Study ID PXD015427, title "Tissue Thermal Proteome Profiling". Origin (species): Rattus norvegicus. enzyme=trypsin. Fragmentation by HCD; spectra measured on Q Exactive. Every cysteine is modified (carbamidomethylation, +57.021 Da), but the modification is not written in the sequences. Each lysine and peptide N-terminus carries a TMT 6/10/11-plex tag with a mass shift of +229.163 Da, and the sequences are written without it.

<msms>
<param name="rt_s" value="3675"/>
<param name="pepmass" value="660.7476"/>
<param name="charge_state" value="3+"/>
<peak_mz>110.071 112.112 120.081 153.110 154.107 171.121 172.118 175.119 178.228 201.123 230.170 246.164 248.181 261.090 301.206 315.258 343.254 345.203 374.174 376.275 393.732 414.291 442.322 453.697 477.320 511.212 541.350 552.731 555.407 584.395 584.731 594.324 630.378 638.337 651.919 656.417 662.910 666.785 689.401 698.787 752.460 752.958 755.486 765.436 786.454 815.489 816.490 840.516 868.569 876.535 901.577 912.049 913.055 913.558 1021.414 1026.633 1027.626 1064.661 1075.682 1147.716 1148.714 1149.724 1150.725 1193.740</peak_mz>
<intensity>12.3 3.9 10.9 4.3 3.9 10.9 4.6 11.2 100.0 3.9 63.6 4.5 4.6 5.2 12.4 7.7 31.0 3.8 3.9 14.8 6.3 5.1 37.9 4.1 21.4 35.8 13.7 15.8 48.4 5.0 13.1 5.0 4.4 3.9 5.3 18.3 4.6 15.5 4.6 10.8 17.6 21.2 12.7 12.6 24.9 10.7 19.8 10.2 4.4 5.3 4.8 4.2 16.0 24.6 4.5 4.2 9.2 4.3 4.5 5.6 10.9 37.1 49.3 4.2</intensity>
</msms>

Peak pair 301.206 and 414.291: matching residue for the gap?
Observed difference: 113.085. Matching residue: leucine or isoleucine (L/I). Residue mass: 113.084.

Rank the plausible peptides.
ALLEVLGRLPPDTK
Confidence: high, 99%

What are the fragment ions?
whole tag (230.170); b1 (301.206); y4²⁺ (345.203); y1 (376.275); y5²⁺ (393.732); b2 (414.291); y2 (477.320); b8²⁺ (541.350); b4 (656.417); y10²⁺ (662.910); y4 (689.401); b12²⁺ (752.460); b12²⁺ M+1 (752.958); b5 (755.486); y5 (786.454); y13²⁺ (840.516); b6 (868.569); b8-NH3 (1064.661)

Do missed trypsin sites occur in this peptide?
Yes, 1; the enzyme did not cut after R8.

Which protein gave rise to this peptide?
Hydroxyacylglutathione hydrolase, mitochondrial (Hagh, O35952), residues 204 to 217.

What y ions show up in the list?
y1, y2, y4, y5, y10 and y13.